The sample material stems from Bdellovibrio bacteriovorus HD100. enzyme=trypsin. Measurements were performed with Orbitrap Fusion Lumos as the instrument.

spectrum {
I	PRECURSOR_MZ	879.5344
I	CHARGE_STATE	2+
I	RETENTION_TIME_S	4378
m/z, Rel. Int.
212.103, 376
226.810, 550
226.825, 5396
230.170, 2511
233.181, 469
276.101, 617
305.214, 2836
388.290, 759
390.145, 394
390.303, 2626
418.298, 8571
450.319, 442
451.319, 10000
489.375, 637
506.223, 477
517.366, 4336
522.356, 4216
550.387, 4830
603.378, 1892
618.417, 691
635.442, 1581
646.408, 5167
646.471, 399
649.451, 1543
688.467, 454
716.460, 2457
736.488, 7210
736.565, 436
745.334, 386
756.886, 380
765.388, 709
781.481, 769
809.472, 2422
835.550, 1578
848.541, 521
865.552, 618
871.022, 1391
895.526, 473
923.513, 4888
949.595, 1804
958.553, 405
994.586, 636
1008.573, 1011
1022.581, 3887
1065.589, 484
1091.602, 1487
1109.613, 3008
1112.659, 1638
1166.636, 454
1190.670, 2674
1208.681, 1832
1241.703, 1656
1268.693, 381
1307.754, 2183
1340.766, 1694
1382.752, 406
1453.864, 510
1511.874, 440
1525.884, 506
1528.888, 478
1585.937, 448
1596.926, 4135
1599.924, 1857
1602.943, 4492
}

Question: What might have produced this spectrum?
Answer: (tmtpro)-LVEYNVSVVK(tmtpro) - 0.99

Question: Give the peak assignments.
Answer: 451.319 -> y1 | 550.387 -> y2 | 649.451 -> y3 | 736.488 -> y4 | 835.550 -> y5 | 949.595 -> y6 | 1112.659 -> y7 | 1241.703 -> y8 | 1340.766 -> y9 | 418.298 -> b1 | 517.366 -> b2 | 646.408 -> b3 | 809.472 -> b4 | 923.513 -> b5 | 1022.581 -> b6 | 1109.613 -> b7 | 1208.681 -> b8 | 1307.754 -> b9 | 1091.602 -> b7-H2O | 1190.670 -> b8-H2O | 390.303 -> a1 | 489.375 -> a2 | 618.417 -> a3 | 781.481 -> a4 | 994.586 -> a6 | 871.022 -> p-NH3^2 | 506.223 -> internal VEYN | 305.214 -> cleaved tag
Probable co-eluting peptide: (tmtpro)-IGQIYEGTTNM(ox)QLQTIAK(tmtpro), 3+, precursor 878.48. Ions: 522.356 -> y2 | 603.378 -> b3 | 635.442 -> y3 | 716.460 -> b4 | 1065.589 -> b7 | 1166.636 -> b8